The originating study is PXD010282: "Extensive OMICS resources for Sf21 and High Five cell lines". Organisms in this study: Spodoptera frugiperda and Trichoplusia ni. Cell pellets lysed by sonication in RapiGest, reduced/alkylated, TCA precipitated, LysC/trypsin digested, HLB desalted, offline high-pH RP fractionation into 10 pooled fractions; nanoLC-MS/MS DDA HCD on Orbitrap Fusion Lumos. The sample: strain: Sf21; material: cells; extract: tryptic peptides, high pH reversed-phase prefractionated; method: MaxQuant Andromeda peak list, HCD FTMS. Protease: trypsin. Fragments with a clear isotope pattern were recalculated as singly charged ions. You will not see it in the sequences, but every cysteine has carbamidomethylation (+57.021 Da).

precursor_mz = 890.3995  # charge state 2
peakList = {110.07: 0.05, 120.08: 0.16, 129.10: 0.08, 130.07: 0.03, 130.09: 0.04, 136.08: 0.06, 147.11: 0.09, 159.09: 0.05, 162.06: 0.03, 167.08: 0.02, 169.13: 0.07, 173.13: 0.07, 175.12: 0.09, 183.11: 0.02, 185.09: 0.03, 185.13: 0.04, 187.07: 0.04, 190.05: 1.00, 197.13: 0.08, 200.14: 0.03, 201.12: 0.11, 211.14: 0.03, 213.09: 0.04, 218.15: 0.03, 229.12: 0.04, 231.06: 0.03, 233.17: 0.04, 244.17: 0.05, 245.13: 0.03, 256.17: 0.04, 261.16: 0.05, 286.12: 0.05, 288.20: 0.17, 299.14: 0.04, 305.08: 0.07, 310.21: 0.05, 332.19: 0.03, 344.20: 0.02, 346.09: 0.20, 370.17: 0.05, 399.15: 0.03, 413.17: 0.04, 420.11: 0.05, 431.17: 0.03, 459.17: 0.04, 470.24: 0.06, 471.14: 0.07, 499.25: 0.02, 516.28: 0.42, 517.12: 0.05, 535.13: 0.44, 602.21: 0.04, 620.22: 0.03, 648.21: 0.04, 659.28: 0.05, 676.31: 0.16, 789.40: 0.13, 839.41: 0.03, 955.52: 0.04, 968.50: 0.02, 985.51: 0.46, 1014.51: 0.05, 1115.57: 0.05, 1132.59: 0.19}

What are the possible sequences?
[Acetyl]-M[Oxidation]DDDIFPVLCPSNAK
Est. probability: 0.99

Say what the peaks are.
120.08 (imm(F)), 129.10 (y1-H2O), 130.09 (y1-NH3), 147.11 (y1), 162.06 (a1), 167.08 (internal PS-H2O), 169.13 (internal PV-CO), 185.09 (internal PS), 190.05 (b1), 197.13 (internal PV), 200.14 (y2-H2O), 201.12 (y2-NH3), 218.15 (y2), 229.12 (internal DI), 231.06 (internal DD), 233.17 (internal IF-CO), 245.13 (internal FP), 261.16 (internal IF), 299.14 (internal PSN), 305.08 (b2), 310.21 (internal PVL), 332.19 (y3), 344.20 (internal FPV), 346.09 (internal DDD), 370.17 (internal PSNA), 420.11 (b3), 459.17 (internal DDDI), 470.24 (internal PVLC), 471.14 (b4-CH4SO), 499.25 (y5-NH3), 516.28 (y5), 517.12 (b4-H2O), 535.13 (b4), 620.22 (a5), 648.21 (b5), 659.28 (y6-NH3), 676.31 (y6), 789.40 (y7), 968.50 (y9-NH3), 985.51 (y9), 1132.59 (y10)

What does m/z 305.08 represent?
For m/z 305.08, the assignment is b2: the first 2 residues (MD), charge 1+.